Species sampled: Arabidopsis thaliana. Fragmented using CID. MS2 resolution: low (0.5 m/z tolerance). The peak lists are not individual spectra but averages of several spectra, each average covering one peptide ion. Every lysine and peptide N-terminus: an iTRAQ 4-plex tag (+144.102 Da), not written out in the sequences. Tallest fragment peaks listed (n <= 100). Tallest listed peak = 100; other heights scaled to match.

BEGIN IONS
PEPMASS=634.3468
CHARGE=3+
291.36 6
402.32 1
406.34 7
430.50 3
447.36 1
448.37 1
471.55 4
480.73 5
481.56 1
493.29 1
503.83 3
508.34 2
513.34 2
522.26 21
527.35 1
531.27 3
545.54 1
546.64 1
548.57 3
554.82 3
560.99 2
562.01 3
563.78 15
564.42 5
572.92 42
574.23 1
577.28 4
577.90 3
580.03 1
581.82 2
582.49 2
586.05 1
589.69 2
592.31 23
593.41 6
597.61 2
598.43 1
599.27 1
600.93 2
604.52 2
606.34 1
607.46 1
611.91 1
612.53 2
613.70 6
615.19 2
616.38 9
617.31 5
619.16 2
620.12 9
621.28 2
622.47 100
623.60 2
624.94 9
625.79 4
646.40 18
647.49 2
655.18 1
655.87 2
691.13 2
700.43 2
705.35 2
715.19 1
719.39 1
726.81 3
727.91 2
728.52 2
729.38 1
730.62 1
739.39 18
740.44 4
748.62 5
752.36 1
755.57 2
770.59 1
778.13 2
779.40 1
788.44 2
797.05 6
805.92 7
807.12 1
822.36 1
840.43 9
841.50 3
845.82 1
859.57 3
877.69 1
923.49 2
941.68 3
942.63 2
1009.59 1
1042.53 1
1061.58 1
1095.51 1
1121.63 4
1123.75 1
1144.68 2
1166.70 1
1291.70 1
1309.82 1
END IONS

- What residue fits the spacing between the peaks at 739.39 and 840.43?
  The difference is 101.04, which corresponds to threonine (T), residue mass 101.05.

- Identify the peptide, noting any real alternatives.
  1. GITITSAATTTFWDK (prob. 0.98)

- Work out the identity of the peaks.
  291.36,y(1)
406.34,y(2)
592.31,y(3)
739.39,y(4)
840.43,y(5)
788.44,b(7)
859.57,b(8)
430.50,b(8)^2
480.73,b(9)^2
531.27,b(10)^2
748.62,b(13)^2
805.92,b(14)^2
572.92,b(11)-H2O^2
646.40,b(12)-H2O^2
797.05,b(14)-H2O^2
522.26,y(7)^2 or b(10)-H2O^2
593.41,y(3) iso1
740.44,y(4) iso1

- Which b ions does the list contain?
  b7, b8, b9, b10, b13 and b14.